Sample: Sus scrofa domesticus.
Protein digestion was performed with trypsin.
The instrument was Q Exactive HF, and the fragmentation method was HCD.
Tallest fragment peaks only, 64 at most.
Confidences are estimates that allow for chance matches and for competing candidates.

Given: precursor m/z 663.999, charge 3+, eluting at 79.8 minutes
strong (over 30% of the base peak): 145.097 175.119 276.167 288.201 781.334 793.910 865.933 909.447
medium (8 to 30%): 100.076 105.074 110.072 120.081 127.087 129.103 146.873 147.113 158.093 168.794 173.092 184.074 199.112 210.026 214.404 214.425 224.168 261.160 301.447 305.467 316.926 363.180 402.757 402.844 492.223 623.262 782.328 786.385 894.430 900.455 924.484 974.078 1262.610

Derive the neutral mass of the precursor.
Applying (m/z − 1.00728) × 3 yields 1988.975 Da.

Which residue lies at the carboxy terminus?
Arginine, symbol R.

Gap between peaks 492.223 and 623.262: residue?
Here the gap is 131.039, a match for methionine (M) with its residue mass of 131.040.

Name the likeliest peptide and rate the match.
1) ATSGSPARPATVLGTMEMGR	confident

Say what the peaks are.
145.10 = a2, 158.09 = y1-17, 173.09 = b2, 175.12 = y1, 363.18 = y3, 492.22 = y4, 623.26 = y5, 781.33 = y7, 793.91 = y15^2, 865.93 = y17^2, 900.46 = y18-18^2, 909.45 = y18^2, 1262.61 = y12

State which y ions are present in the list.
y1, y3, y4, y5, y7, y12, y15, y17 and y18.

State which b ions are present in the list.
b2.

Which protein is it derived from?
Aldo-keto reductase family 7 member A2 (AKR7A2, A0A4X1W617), residues 40 to 59.

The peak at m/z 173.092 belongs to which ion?
That peak, m/z 173.092, is b2: the first 2 residues (AT), charge 1+.